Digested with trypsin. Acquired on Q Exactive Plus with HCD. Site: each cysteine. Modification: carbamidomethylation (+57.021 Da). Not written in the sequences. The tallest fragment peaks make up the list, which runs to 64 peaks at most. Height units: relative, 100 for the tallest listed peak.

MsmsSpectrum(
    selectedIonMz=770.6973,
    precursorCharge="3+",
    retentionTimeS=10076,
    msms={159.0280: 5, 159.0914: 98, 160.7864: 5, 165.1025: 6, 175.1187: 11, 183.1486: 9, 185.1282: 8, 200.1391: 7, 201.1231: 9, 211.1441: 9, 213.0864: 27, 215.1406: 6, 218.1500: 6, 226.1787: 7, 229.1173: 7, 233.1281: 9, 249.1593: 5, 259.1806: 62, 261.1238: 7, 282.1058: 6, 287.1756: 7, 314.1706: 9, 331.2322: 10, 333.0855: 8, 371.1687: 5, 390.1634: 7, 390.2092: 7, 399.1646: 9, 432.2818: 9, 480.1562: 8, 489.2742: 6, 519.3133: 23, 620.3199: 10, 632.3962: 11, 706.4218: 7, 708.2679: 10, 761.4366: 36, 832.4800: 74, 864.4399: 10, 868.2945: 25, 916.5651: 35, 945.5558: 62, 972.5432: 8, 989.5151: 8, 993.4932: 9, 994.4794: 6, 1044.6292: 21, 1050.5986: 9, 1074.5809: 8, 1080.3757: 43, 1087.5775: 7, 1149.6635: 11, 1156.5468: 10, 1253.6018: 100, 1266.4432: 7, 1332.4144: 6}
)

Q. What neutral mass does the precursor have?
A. M = (m/z − 1.00728) × 3 = 2309.070 Da.

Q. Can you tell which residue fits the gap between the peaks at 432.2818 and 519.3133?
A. Gap of 87.0315 observed, consistent with residue mass 87.0320 for serine (S).

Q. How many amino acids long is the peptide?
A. A total of 20 residues.

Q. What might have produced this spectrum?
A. FCGDLDCPDWVLAEISTLAK
Confidence in the match: 99%
Close rivals: nothing close

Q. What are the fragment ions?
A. y_2 (218.1500), y_3 (331.2322), y_4 (432.2818), y_5 (519.3133), y_6 (632.3962), y_7 (761.4366), y_8 (832.4800), y_9 (945.5558), y_10 (1044.6292), b_4 (480.1562), b_6 (708.2679), b_7 (868.2945), b_9 (1080.3757), b_10 (1266.4432), y_2-H2O (200.1391), y_2-NH3 (201.1231), y_18-NH3++ (993.4932), internal-LA (185.1282), internal-PD (213.0864), internal-TL (215.1406), internal-DL (229.1173), internal-LAE (314.1706), internal-CGD (333.0855), internal-PDW (399.1646), immonium W (159.0914)

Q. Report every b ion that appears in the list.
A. b4, b6, b7, b9 and b10.

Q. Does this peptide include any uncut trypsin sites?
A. No missed cleavages.

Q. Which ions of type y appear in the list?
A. y2, y3, y4, y5, y6, y7, y8, y9 and y10.